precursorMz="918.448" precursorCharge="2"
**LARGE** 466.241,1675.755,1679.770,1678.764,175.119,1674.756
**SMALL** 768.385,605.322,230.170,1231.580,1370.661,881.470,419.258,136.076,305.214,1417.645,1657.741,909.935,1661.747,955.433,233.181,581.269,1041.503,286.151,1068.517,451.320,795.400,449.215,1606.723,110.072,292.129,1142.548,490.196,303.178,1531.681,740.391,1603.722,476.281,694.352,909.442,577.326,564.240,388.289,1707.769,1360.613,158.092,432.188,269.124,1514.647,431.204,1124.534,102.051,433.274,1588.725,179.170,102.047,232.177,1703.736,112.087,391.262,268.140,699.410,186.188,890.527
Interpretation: (+304.21)-NGEYLC(+57.02)TLDYQR
Estimated probability: 99%
Mods: a TMTpro tag on the N-terminus and carbamidomethylation on C6
Elemental formula: C73[13C]7H123N19[15N]2O26S
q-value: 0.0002
From protein: Actin-binding LIM protein 1 (ABLIM1, O14639)
Position in protein: 141-152
Organism: Homo sapiens
Order taken from the database: none
Fragment assignments: 112.09 is imm R-NH3, 136.08 is imm Y, 158.09 is y1-NH3+, 175.12 is y1+, 286.15 is y2-NH3+, 292.13 is internal-YQ, 303.18 is y2+, 305.21 is whole tag, 391.26 is a1+, 419.26 is b1+, 449.22 is y3-NH3+, 466.24 is y3+, 476.28 is b2+, 490.20 is internal-C(+57.02)TLD, 564.24 is y4-NH3+, 577.33 is a3+, 581.27 is y4+, 605.32 is b3+, 694.35 is y5+, 740.39 is a4+, 768.39 is b4+, 795.40 is y6+, 881.47 is b5+, 909.44 is prec-H2O++, 909.94 is prec-NH3++, 955.43 is y7+, 1041.50 is b6+, 1068.52 is y8+, 1124.53 is b7-H2O+, 1142.55 is b7+, 1231.58 is y9+, 1360.61 is y10+, 1370.66 is b9+, 1417.65 is y11+

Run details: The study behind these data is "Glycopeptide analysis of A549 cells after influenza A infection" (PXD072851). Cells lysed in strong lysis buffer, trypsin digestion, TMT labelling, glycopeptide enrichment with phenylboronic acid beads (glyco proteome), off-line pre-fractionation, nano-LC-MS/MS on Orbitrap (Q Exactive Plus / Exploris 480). Conditions of this sample: organism: Homo sapiens; influenza A virus; strain: A549; material: cells; fraction: F14. Digestion was done with trypsin. Peptide fragmentation: HCD.